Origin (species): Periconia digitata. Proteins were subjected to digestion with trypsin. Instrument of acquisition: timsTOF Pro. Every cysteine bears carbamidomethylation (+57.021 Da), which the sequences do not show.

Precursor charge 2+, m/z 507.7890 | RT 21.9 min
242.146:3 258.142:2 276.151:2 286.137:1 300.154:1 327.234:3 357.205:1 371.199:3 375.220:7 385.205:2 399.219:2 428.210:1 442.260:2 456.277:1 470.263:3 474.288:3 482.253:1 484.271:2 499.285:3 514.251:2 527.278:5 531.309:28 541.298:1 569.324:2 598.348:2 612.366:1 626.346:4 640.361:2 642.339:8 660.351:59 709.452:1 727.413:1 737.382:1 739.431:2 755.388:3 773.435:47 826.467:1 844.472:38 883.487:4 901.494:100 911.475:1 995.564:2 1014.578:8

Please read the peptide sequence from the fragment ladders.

The neutral mass of the precursor (m/z 507.7890, 2+) is 1013.563 Da.

y series read C-terminus first; origin at water plus a proton (19.018):
y2 276.151: +257.133 = perhaps A + W, or E + K, or R + T (order unknown)
y3 375.220: +99.069 = V
y4 474.288: +99.068 = V
y5 531.309: +57.021 = G
y6 660.351: +129.042 = E
y7 773.435: +113.084 = L/I
y8 844.472: +71.037 = A
y9 901.494: +57.022 = G
Remainder from the last y ion to MH+: 113.08 = L/I

b series, reading in from the N-terminus, initial value a proton (1.007):
b? 242.146: +241.139 = perhaps L/I + Q (order unknown)
b? 484.271: +242.125 = perhaps E + L/I, or K + N (order unknown)
b? 541.298: +57.027 = G
b? 640.361: +99.063 = V
b? 739.431: +99.070 = V
Last b ion to whole peptide (MH+, less water): 257.13 = perhaps A + W, or E + K, or R + T (order unknown)

These steps get as far as LGALEGVV(257.133 Da), leaving the gaps open. I and L are not distinguished.

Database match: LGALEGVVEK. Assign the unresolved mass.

257.133: EK, 257.138 by calculation
Its calculated mass is 1013.576 Da, and the precursor gives 1013.563.

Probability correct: 99%
Fragment assignments: 901.49 -> y9; 660.35 -> y6; 773.44 -> y7; 844.47 -> y8; 531.31 -> y5; 1014.58 -> precursor; 642.34 -> y6-H2O; 375.22 -> y3; 883.49 -> y9-H2O; 242.15 -> b3; 499.29 -> precursor-NH3++; 474.29 -> y4; 640.36 -> b7; 276.15 -> y2; 399.22 -> internal LEGV; 385.21 -> internal EGVV; 258.14 -> y2-H2O; 484.27 -> b5; 739.43 -> b8; 456.28 -> y4-H2O; 541.30 -> b6; 357.21 -> y3-H2O; 612.37 -> a7; 300.15 -> internal LEG; 826.47 -> y8-H2O; 286.14 -> internal EGV